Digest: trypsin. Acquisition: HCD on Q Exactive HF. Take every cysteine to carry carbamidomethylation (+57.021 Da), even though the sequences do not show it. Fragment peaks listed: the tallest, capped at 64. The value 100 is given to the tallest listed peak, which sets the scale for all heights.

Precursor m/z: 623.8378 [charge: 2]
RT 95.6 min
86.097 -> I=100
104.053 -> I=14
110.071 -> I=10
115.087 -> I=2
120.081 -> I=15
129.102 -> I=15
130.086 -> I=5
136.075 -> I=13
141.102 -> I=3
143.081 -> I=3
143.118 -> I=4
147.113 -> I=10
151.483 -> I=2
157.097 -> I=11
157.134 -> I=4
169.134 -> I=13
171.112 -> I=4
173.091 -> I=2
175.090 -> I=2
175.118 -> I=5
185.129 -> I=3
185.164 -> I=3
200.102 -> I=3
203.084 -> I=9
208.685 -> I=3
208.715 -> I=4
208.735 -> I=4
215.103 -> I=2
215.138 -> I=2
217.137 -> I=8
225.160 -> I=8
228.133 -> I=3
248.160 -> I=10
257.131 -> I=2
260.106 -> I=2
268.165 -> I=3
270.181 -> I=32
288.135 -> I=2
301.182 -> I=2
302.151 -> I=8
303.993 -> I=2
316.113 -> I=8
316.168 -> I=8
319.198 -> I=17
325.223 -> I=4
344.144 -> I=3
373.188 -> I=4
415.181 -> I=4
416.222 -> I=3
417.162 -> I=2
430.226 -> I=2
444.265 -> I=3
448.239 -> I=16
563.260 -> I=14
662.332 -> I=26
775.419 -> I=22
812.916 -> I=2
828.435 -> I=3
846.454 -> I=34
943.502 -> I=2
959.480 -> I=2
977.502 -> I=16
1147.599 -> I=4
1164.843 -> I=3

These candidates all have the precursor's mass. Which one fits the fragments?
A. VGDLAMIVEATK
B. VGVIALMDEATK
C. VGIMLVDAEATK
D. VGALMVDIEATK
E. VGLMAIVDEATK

Chosen: E (VGLMAIVDEATK). Matches (b and y ions) = 6 for A, 7 for B, 9 for C, 8 for D and 12 for E.

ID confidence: 99%
Peak annotations:
- imm. L/I, 86.097
- imm. M, 104.053
- a_2, 129.102
- y_1-NH3, 130.086
- int. GL-CO, 143.118
- y_1, 147.113
- b_2, 157.097
- int. AI-CO, 157.134
- int. GL, 171.112
- int. AT, 173.091
- int. MA-CO, 175.090
- int. AI, 185.129
- int. MA, 203.084
- int. VD, 215.103
- y_2, 248.160
- b_3, 270.181
- int. GLM, 302.151
- int. DEA, 316.113
- int. LMA, 316.168
- y_3, 319.198
- int. VDE, 344.144
- int. GLMA, 373.188
- int. VDEA, 415.181
- int. DEAT, 417.162
- y_4-H2O, 430.226
- y_4, 448.239
- y_5, 563.260
- y_6, 662.332
- y_7, 775.419
- y_8, 846.454
- y_9-H2O, 959.480
- y_9, 977.502
- y_11, 1147.599